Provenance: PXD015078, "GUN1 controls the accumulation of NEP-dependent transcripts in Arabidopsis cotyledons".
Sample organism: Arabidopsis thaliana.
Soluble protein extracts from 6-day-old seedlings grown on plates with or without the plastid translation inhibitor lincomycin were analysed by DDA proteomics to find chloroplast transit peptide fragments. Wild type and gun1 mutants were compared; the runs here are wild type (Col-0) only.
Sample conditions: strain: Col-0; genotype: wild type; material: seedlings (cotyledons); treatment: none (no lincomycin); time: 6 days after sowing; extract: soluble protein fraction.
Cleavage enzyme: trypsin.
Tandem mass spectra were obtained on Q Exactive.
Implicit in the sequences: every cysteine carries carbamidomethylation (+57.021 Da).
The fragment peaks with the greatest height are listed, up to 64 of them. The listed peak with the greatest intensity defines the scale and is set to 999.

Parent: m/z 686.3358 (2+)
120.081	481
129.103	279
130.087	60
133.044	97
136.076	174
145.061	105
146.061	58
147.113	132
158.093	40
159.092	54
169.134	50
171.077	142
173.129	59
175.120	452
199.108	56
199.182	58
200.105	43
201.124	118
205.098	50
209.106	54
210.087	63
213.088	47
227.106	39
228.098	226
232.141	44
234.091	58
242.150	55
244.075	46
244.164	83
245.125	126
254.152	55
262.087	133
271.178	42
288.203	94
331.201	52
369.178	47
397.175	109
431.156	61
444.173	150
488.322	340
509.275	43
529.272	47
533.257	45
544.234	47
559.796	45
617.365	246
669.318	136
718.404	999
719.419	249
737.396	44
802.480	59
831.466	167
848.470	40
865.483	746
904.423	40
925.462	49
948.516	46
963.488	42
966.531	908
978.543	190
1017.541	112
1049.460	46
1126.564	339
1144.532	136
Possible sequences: {"GSTCTFTESIIR": 0.99}
Formula: C57H94N16O21S | Share of listed intensity explained: 49% | Cleavages seen: 8 of 11 | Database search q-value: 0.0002
Peak annotations:
120.081	481 "imm F"
129.103	279 "unassigned"
130.087	60 "unassigned"
133.044	97 "imm C(cam)"
136.076	174 "unassigned"
145.061	105 "b2"
146.061	58 "unassigned"
147.113	132 "unassigned"
158.093	40 "y1-NH3"
159.092	54 "unassigned"
169.134	50 "unassigned"
171.077	142 "unassigned"
173.129	59 "int SI-CO"
175.120	452 "y1"
199.108	56 "unassigned"
199.182	58 "unassigned"
200.105	43 "unassigned"
201.124	118 "int SI"
205.098	50 "unassigned"
209.106	54 "unassigned"
210.087	63 "unassigned"
213.088	47 "unassigned"
227.106	39 "unassigned"
228.098	226 "b3-H2O"
232.141	44 "unassigned"
234.091	58 "int TC-CO"
242.150	55 "unassigned"
244.075	46 "int TC-H2O"
244.164	83 "unassigned"
245.125	126 "unassigned"
254.152	55 "unassigned"
262.087	133 "int TC"
271.178	42 "y2-NH3"
288.203	94 "y2"
331.201	52 "unassigned"
369.178	47 "unassigned"
397.175	109 "unassigned"
431.156	61 "unassigned"
444.173	150 "unassigned"
488.322	340 "y4"
509.275	43 "unassigned"
529.272	47 "unassigned"
533.257	45 "unassigned"
544.234	47 "unassigned"
559.796	45 "unassigned"
617.365	246 "y5"
669.318	136 "unassigned"
718.404	999 "unassigned"
719.419	249 "unassigned"
737.396	44 "unassigned"
802.480	59 "unassigned"
831.466	167 "unassigned"
848.470	40 "unassigned"
865.483	746 "y7"
904.423	40 "unassigned"
925.462	49 "unassigned"
948.516	46 "y8-H2O"
963.488	42 "unassigned"
966.531	908 "y8"
978.543	190 "unassigned"
1017.541	112 "unassigned"
1049.460	46 "unassigned"
1126.564	339 "y9"
1144.532	136 "unassigned"